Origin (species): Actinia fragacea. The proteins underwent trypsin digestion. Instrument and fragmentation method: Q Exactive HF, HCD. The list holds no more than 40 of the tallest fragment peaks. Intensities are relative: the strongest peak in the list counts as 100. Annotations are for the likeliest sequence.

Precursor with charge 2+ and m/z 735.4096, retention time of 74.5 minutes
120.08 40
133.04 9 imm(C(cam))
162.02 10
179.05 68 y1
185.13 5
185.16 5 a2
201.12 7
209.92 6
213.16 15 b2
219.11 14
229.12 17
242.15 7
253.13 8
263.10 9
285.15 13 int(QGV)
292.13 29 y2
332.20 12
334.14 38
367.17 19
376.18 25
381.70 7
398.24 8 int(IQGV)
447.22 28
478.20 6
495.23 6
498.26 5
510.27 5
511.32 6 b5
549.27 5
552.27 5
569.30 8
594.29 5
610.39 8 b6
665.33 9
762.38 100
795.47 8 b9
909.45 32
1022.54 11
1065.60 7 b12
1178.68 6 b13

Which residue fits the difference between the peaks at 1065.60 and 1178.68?
The gap amounts to 113.08; the matching residue is leucine or isoleucine (L/I) at residue mass 113.08.

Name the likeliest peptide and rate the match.
1. VLIQGVAGGVGNLLC[Carbamidomethyl], probability 0.99